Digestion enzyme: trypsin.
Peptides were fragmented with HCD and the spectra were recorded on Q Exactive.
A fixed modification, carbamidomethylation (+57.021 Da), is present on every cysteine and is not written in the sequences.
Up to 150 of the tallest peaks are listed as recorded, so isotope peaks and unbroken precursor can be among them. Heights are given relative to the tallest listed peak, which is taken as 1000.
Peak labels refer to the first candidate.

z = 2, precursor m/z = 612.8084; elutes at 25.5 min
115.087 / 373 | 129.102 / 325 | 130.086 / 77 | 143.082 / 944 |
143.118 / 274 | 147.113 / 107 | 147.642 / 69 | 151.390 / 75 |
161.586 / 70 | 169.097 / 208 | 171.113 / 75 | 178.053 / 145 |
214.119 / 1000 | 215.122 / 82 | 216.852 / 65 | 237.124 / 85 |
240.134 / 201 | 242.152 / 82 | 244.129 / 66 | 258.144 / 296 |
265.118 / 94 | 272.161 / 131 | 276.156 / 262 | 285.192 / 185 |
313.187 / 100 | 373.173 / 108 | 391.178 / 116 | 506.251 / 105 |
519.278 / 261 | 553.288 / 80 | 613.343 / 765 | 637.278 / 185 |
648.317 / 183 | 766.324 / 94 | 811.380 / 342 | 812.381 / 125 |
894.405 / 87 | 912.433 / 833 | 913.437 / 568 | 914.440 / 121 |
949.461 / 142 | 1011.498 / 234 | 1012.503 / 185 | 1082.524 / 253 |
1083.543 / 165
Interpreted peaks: 214.119 -> b3; 143.082 -> b2; 912.433 -> y7; 913.437 -> y7+i; 115.087 -> a2; 811.380 -> y6; 129.102 -> y1-H2O; 258.144 -> y2-H2O; 143.118 -> AV-CO internal; 276.156 -> y2; 519.278 -> y4; 1082.524 -> y9; 1011.498 -> y8; 1012.503 -> y8+i; 285.192 -> a4; 648.317 -> y5; 949.461 -> b9; 272.161 -> AVT internal; 812.381 -> y6+i; 914.440 -> y7+2i; 391.178 -> y3; 373.173 -> y3-H2O; 147.113 -> y1; 506.251 -> y8²⁺; 313.187 -> b4; 265.118 -> TY internal; 894.405 -> y7-H2O; 237.124 -> TY-CO internal; 215.122 -> b3+i; 130.086 -> y1-NH3; 171.113 -> AV internal; 244.129 -> KD internal
Top hit: AAAVTYEKDEK
Confidence: 0.99
Lower-ranked matches: n/a
Modifications: none; Elemental formula: C53H85N13O20; Calculated mass: 1223.6034 Da; Precursor error: -0.9 ppm; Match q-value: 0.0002; Neutral mass: 1223.602 Da; Order not fixed by the main ion series: none